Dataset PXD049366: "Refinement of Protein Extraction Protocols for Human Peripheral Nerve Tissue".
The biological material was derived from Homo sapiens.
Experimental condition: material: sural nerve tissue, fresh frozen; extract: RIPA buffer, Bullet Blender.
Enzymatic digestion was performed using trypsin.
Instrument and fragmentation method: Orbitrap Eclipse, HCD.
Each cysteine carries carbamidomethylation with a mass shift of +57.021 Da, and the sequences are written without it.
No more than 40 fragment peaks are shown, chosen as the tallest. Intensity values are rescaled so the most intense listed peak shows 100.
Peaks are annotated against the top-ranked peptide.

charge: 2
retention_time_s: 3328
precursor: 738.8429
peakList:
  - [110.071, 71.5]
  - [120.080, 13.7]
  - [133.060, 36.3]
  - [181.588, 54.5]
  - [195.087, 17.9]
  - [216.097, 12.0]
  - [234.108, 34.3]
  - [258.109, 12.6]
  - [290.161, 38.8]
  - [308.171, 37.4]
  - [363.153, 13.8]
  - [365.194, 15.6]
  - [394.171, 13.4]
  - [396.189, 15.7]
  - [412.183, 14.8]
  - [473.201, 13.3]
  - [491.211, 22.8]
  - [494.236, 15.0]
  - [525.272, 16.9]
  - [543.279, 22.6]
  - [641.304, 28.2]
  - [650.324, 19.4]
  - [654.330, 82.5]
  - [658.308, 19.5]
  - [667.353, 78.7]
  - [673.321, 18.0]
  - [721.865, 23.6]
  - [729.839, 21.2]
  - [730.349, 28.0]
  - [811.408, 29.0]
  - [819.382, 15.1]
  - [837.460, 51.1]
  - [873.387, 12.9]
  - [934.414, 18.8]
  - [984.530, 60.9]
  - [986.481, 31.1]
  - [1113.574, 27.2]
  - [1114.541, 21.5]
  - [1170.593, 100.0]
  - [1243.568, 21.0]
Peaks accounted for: 133.060 y(1), 234.108 y(2), 363.153 y(3), 491.211 y(4), 819.382 y(7), 934.414 y(8), 543.279 b(5), 658.308 b(6), 873.387 b(8), 986.481 b(9), 1114.541 b(10), 1243.568 b(11), 216.097 y(2)-H2O, 473.201 y(4)-H2O, 412.183 b(4)-H2O, 525.272 b(5)-H2O, 729.839 prec-H2O++
Peptide: EAQTLDSQIQETN (very high, 99%)
Mods: none
Chemical formula: C59H97N17O27
Monoisotopic mass: 1475.6740 Da
Intensity explained: 29%
Bonds covered: 7 of 12
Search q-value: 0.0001
Species: Homo sapiens
Measured neutral mass: 1475.671 Da
Stretches of unproven order: E1-L5, S7-Q8